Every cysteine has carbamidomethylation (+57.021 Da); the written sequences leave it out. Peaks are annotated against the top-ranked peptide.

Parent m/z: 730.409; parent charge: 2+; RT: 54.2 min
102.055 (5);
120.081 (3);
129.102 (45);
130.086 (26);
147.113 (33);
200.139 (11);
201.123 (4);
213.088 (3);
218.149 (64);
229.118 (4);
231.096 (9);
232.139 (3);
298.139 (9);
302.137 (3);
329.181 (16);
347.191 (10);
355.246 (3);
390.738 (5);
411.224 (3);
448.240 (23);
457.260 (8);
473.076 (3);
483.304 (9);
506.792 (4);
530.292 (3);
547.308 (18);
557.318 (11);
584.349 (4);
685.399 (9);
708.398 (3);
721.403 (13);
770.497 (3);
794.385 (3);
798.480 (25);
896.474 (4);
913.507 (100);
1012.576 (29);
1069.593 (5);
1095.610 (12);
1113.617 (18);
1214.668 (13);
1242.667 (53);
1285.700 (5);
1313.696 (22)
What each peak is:
147.11 → y1+ +K
218.15 → y2+ +A
347.19 → y3+ +E
448.24 → y4+ +T
547.31 → y5+ +V
355.25 → b3+ +RVV
483.30 → b4+ +Q
584.35 → b5+ +T
685.40 → b6+ +T
798.48 → b7+ +I
913.51 → b8+ +D
457.26 → b8++
1012.58 → b9+ +V
506.79 → b9++
1113.62 → b10+ +T
557.32 → b10++
1242.67 → b11+ +E
1313.70 → b12+ +A
129.10 → y1-H2O+
130.09 → y1-NH3+
200.14 → y2-H2O+
201.12 → y2-NH3+
329.18 → y3-H2O+
1285.70 → y12-H2O+
390.74 → b7-H2O++
896.47 → b8-NH3+
1095.61 → b10-H2O+
1214.67 → a11+
721.40 → precursor-H2O++
213.09 → int TE-H2O
229.12 → int ID
231.10 → int TE
102.06 → E immonium
Shortlist:
  RVVQTTIDVTEAK	99%
PTMs: none; Backbone bonds with an ion: 10 of 12; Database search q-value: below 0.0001; Protein match: Uncharacterized protein (CHLRE_01g061077v5, A8JCS8); Position in protein: 177-189; Observed mass: 1458.803 Da; Residues the ladder does not order: R1-V3

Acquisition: Biological source: Chlamydomonas reinhardtii. Peptides were generated by digestion with trypsin. Instrument used: Orbitrap Fusion.